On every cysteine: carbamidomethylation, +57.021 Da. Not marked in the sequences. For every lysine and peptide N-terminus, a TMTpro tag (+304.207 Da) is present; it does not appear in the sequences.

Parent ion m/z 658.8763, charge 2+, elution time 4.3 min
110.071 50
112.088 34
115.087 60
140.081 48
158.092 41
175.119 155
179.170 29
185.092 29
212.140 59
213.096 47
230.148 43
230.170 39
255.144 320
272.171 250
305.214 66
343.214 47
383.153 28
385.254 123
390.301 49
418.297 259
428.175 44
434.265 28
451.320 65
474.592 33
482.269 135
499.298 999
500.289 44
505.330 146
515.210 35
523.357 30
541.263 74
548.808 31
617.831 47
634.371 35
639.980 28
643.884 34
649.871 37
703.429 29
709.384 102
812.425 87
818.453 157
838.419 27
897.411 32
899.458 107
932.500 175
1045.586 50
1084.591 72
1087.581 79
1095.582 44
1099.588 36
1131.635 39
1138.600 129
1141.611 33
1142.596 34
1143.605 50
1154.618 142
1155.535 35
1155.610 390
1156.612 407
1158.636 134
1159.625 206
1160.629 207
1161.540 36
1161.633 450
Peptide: LSPTDNLPR
Match probability: 0.99
Formula: C51[13C]7H98N14[15N]2O18; Calculated mass: 1315.7421 Da; Mass error: -3.0 ppm; Matched intensity: 49%; Bonds covered: 7 of 8; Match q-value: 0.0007; Precursor neutral mass: 1315.738 Da; Order not shown by the fragments: P3-T4
Peak identities:
m/z 175.119: y1
m/z 272.171: y2
m/z 385.254: y3
m/z 499.298: y4
m/z 812.425: y7
m/z 899.458: y8
m/z 418.297: b1
m/z 505.330: b2
m/z 703.429: b4
m/z 818.453: b5
m/z 932.500: b6
m/z 1045.586: b7
m/z 158.092: y1-NH3
m/z 255.144: y2-NH3
m/z 482.269: y4-NH3
m/z 390.301: a1
m/z 649.871: precursor-H2O^2
m/z 185.092: internal SP
m/z 428.175: internal PTDN
m/z 541.263: internal PTDNL
m/z 112.088: R-NH3 immonium
m/z 305.214: whole tag

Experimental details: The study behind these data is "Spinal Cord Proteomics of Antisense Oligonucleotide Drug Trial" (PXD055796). The origin of the sample is Homo sapiens. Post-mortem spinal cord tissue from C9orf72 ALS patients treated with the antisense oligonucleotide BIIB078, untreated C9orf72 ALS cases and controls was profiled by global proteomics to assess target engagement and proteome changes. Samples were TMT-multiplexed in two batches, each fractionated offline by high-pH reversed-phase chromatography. Conditions of this sample: run type: fraction series; material: spinal cord tissue; extract: high-pH reversed-phase peptide fraction; fraction: 60. Proteolysis: trypsin. Run on Orbitrap Astral, fragmented with HCD.